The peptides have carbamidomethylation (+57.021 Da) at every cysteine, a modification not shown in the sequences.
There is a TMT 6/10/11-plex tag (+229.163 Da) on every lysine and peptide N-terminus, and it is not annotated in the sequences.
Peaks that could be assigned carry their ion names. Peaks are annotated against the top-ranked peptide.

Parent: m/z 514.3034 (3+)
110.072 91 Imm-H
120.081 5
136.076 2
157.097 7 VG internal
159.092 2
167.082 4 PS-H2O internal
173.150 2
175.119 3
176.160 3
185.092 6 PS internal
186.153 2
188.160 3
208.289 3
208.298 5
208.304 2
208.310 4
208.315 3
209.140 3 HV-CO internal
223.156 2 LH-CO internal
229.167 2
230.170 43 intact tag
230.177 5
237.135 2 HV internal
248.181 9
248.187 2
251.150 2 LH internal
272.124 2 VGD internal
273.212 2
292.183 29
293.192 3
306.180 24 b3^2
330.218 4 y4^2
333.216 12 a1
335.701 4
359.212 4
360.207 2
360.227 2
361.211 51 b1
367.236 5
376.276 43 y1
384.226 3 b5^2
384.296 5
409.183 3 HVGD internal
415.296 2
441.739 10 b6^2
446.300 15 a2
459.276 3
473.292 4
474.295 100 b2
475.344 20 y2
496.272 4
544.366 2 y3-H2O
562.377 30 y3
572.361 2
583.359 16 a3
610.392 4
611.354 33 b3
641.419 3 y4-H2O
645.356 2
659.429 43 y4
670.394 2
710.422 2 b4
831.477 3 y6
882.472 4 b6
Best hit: MLHVGDPSVK, probability 99%
PTMs: only the fixed ones | Chemical formula: C63[13C]8H119N15[15N]2O18S | Precursor mass error: +2.3 ppm | Matched intensity: 81% | Backbone bonds with an ion: 9 of 9 | Protein: Plakophilin-2 (PKP2, Q99959) | Residues: 737-746 | Species: Homo sapiens | Measured neutral mass: 1539.888 Da | Residues whose order the peaks leave open: none

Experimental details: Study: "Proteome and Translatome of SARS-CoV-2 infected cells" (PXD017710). The sample is from Homo sapiens. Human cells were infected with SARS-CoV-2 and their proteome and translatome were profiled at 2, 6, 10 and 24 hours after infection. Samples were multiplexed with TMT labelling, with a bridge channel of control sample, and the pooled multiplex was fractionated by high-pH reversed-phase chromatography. Sample conditions: run type: fraction series; material: cells; fraction: 6. Peptides were produced with trypsin as the protease. Measured on Q Exactive HF (HCD).